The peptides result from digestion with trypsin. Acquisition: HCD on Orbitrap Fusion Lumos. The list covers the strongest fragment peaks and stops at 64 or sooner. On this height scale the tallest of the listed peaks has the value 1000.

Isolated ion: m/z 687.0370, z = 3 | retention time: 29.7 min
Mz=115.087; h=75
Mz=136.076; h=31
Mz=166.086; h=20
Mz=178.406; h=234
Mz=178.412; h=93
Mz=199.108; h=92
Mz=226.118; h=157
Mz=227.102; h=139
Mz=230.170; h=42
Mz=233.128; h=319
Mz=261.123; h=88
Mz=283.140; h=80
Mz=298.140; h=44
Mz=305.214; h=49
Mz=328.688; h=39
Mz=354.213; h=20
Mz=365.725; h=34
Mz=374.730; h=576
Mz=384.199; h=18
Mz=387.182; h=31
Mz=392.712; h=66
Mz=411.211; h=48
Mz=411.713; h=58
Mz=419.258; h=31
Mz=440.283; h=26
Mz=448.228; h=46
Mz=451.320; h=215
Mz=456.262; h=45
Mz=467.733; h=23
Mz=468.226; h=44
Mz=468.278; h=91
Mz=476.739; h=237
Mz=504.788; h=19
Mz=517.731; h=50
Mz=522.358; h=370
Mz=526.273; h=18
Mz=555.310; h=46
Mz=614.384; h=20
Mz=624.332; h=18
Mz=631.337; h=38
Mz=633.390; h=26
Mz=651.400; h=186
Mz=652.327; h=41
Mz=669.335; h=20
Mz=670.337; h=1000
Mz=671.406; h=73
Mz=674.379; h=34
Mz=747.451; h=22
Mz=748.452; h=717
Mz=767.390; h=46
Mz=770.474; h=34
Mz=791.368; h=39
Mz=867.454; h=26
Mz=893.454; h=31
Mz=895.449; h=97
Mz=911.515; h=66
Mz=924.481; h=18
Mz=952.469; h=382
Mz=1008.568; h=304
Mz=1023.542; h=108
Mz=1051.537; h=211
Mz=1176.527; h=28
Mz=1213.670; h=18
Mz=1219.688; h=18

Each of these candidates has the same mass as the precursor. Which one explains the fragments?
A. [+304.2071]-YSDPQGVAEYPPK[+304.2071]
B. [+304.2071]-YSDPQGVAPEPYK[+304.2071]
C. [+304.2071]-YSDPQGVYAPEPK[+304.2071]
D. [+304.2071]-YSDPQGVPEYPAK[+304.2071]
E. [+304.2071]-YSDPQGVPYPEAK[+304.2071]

Answer E: [+304.2071]-YSDPQGVPYPEAK[+304.2071].

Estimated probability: 0.99
Assigned peaks:
670.337	b3
748.452	y4
374.730	y4²⁺
952.469	b6
522.358	y2
233.128	PY-CO internal
1008.568	y6
451.320	y1
1051.537	b7
651.400	y3
226.118	PQ internal
227.102	PE internal
1023.542	a7
895.449	b5
199.108	PE-CO internal
468.278	b1
261.123	PY internal
283.140	PQG internal
911.515	y5
305.214	tag ion
555.310	b2
767.390	b4
456.262	y5²⁺
298.140	PEA internal
652.327	b3-H2O
365.725	y4-H2O²⁺
136.076	immonium Y
867.454	a5
440.283	a1
633.390	y3-H2O
504.788	y6²⁺
924.481	a6